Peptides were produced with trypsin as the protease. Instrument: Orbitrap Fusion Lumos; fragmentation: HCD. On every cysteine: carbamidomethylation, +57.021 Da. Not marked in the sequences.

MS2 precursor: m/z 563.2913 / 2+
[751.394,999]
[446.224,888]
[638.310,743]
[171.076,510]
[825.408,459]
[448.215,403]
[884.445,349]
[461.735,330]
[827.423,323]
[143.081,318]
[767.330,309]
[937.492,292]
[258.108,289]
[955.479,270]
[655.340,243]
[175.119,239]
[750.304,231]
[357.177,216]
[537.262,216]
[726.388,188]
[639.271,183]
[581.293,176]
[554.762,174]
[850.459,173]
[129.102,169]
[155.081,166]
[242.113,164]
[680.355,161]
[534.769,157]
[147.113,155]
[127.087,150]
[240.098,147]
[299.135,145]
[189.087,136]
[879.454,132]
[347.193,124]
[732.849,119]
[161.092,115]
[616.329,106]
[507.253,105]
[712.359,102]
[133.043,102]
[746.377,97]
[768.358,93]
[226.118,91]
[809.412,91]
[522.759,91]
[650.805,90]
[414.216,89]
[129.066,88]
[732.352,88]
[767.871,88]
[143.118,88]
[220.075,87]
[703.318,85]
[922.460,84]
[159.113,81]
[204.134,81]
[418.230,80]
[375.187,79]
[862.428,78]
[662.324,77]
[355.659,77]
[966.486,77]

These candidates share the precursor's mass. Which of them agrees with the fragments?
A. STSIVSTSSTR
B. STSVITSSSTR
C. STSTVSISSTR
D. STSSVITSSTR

Candidate B, STSVITSSSTR. Matched b and y ions stand at 5 for A, 8 for B, 4 for C and 4 for D.

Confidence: secure, 99%
Peak identities: y7 (751.394), y6 (638.310), b2-H2O (171.076), y9 (937.492), b3-H2O (258.108), y1 (175.119), b4-H2O (357.177), y5 (537.262), y8 (850.459), b2 (189.087), a4 (347.193), a2 (161.092), b4 (375.187)